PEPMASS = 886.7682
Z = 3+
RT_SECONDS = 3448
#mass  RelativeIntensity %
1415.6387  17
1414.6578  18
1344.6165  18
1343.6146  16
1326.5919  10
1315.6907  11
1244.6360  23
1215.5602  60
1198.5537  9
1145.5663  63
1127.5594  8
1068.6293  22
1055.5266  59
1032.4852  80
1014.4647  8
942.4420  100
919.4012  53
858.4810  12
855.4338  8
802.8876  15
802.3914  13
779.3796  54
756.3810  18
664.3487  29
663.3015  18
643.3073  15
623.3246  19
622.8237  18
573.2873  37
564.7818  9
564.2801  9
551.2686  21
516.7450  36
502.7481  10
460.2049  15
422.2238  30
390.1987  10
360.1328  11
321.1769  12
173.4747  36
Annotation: y8 942.4420, b10 1032.4852, b11 1145.5663, y10 1215.5602, y9 1055.5266, y7 779.3796, b9 919.4012, b11^2 573.2873, b10^2 516.7450, y4 422.2238, y6 664.3487, b12 1244.6360, y5 551.2686, b12^2 13C 623.3246, b12^2 622.8237, y11 13C 1344.6165, y11-18^2 663.3015, y12 1414.6578, y11 1343.6146, b15^2 13C 802.8876, b9^2 460.2049, b15^2 802.3914, y3 321.1769, internal-AQC[+57.0215] 360.1328, y11-17 1326.5919, b4 390.1987, b11-17^2 564.7818, b11-18^2 564.2801, b10-18 1014.4647, b11-18 1127.5594
Potential peptides:
#1 SSSKPSETDLLVAQC[+57.0215]LYDLETSSK	99%
Modifications: carbamidomethylation on C15
Molecular formula: C112H184N28O44S
Theoretical neutral mass: 2657.2742 Da
Precursor error: +3.2 ppm
Share of listed intensity explained: 85%
Backbone bonds with an ion: 14 of 23
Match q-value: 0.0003
Protein match: 40S ribosomal protein S7 (rps7, B6JZK6)
Protein's organism: Schizosaccharomyces japonicus
Order taken from the database: S1-K4, P5-D9, S22-K24

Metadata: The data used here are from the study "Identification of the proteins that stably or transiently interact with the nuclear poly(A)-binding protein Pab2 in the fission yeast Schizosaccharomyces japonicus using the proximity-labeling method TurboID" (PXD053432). Species of origin: Schizosaccharomyces japonicus. Conditions of this sample: material: vegetative cells; genotype: Pab2-TurboID fusion; treatment: bait: Pab2-TurboID proximity labeling; extract: streptavidin enrichment of biotinylated proteins. Proteins were subjected to digestion with trypsin. MS/MS on Orbitrap Fusion, fragmentation by HCD.